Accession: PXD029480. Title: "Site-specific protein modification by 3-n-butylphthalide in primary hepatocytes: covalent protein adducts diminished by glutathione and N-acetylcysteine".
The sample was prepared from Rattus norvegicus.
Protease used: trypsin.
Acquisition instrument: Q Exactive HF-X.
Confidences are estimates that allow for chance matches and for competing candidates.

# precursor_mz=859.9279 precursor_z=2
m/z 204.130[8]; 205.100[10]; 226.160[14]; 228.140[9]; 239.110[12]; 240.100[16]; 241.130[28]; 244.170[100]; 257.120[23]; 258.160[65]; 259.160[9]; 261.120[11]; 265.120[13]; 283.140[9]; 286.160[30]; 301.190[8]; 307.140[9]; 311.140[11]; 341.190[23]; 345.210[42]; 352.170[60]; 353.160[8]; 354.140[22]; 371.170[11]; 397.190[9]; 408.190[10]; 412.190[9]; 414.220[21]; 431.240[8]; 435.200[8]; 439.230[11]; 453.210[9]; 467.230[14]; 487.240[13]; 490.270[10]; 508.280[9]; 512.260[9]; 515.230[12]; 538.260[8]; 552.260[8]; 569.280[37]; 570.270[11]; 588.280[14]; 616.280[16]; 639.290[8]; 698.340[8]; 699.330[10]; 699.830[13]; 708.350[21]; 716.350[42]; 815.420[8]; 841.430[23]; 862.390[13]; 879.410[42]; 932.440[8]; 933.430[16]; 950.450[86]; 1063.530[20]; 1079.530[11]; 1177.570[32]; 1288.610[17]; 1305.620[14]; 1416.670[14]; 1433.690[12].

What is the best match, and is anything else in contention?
{"WVQQNIAYFGGNHGK": 0.99}

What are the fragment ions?
- 341.190: y3
- 512.260: y5
- 569.280: y6
- 716.350: y7
- 879.410: y8
- 950.450: y9
- 1063.530: y10
- 1177.570: y11
- 1305.620: y12
- 1433.690: y13
- 286.160: b2
- 414.220: b3
- 552.260: y6-NH3
- 699.330: y7-NH3
- 862.390: y8-NH3
- 933.430: y9-NH3
- 1288.610: y12-NH3
- 1416.670: y13-NH3
- 397.190: b3-NH3
- 639.290: b5-NH3
- 258.160: a2
- 311.140: internal YF
- 371.170: internal QQN

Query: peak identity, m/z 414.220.
That peak, m/z 414.220, is b3: the first 3 residues (WVQ), charge 1+.

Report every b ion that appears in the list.
b2 and b3.

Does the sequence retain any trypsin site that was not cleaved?
There are none.

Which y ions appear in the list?
y3, y5, y6, y7, y8, y9, y10, y11, y12 and y13.